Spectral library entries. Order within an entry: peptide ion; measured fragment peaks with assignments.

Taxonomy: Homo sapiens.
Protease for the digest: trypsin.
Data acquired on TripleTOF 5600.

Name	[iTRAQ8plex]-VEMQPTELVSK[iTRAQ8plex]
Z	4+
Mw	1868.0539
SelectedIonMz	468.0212
101.070, 15 "imm Q"
104.055, 18 "imm M"
129.104, 21
139.087, 14
141.099, 32
143.103, 60
145.105, 65
147.108, 31
149.118, 13
153.109, 52
155.083, 11
158.092, 21
159.109, 15
161.111, 11
162.093, 11
163.108, 18
172.112, 16
175.119, 25
181.100, 34
187.117, 16
197.128, 13
199.104, 23
201.182, 98
203.183, 39
205.190, 11
215.128, 31
219.193, 61
221.196, 13
223.200, 16
227.105, 19
238.119, 11
256.138, 13
260.111, 11
274.690, 13
304.227, 19
305.210, 53 "cleaved tag"
310.139, 25 "internal PTE-18"
328.151, 23 "internal PTE"
344.175, 11
376.267, 21
404.283, 72 "b(1)"
418.295, 83
430.211, 13
434.247, 19
447.232, 29
451.316, 100 "y(1)"
487.322, 32
505.330, 34 "a(2)"
532.346, 13
533.318, 62 "b(2)"
534.301, 13
538.351, 71 "y(2)"
547.338, 11
548.380, 32
560.320, 27
562.346, 61
564.395, 17
637.415, 11 "y(3)"
661.429, 16
664.364, 23 "b(3)"
673.400, 37
731.426, 19
792.427, 26 "b(4)"
899.486, 11
END
ID confidence: 99%

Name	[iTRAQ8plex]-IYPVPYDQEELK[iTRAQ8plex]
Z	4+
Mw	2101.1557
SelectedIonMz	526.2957
102.054, 13 "imm E"
136.076, 59 "imm Y"
139.087, 9
141.097, 18
143.104, 22
145.105, 9
147.109, 18
159.104, 9
163.108, 9
169.132, 13
197.132, 7
201.182, 55
203.183, 18
205.188, 10
215.127, 9
219.193, 40
221.195, 14
233.128, 19
234.080, 7
241.087, 9
261.127, 14
304.219, 7
305.211, 39 "cleaved tag"
339.704, 7
362.239, 7
376.150, 21 "internal PYD"
390.297, 13 "a(1)"
391.295, 8
393.183, 12
418.295, 94 "b(1)"
420.273, 7
433.267, 24
440.276, 8
450.307, 13
451.318, 100 "y(1)"
475.325, 17
504.302, 22
553.358, 14 "a(2)"
564.399, 44 "y(2)"
573.325, 9
580.352, 8
581.362, 82 "b(2)"
633.259, 7
647.432, 9
653.312, 20
663.345, 5 "y(8)^2+"
663.475, 4
711.445, 4
712.434, 5
724.363, 7
752.363, 16
777.481, 12 "b(4)"
788.452, 4
793.462, 3
805.441, 3
822.471, 4 "y(4)"
841.493, 3
865.437, 4
865.510, 4
948.473, 3
1012.533, 4
1013.482, 3
1014.458, 3
1065.567, 5 "y(6)"
END
ID confidence: 99%